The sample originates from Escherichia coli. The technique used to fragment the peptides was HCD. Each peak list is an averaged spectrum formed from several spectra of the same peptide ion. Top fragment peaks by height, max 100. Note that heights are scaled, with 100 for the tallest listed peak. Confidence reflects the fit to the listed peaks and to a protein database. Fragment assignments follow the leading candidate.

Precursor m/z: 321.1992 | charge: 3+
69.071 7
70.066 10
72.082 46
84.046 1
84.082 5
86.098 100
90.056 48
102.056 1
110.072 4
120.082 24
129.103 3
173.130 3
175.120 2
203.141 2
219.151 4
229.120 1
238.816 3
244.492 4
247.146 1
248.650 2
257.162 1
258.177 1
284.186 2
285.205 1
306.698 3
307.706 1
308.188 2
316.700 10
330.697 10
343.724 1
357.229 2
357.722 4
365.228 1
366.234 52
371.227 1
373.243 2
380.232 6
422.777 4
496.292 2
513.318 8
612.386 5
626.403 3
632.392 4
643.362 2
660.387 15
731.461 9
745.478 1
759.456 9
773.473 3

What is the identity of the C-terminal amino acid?
The residue is alanine (A).

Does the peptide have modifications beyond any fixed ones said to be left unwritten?
No.

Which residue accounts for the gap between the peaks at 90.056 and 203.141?
The residue mass of leucine or isoleucine (L/I) is 113.084, which matches the gap of 113.085.

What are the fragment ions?
90.056: y1
203.141: y2
285.205: b2
513.318: b4
257.162: b4^2
660.387: b5
330.697: b5^2
759.456: b6
380.232: b6^2
496.292: b4-NH3
248.650: b4-NH3^2
643.362: b5-NH3
371.227: b6-H2O^2
632.392: a5
731.461: a6
219.151: internal FV-CO
229.120: internal VE
247.146: internal FV
72.082: imm(V)
84.046: imm(E-H2O)
84.082: imm(K-NH3)
86.098: imm(L/I)
102.056: imm(E)
120.082: imm(F)

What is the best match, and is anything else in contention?
KRVEFVLA
P(correct): 99%

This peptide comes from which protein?
Uncharacterized protein YfgJ (yfgJ, P76575), residues 64 to 71.

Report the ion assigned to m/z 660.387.
At m/z 660.387: b5, corresponding to the first 5 residues (KRVEF), charge 1+.

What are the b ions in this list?
b2, b4, b5 and b6.

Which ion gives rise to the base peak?
m/z 86.098 is identified as imm(L/I), representing the immonium ion of leucine or isoleucine.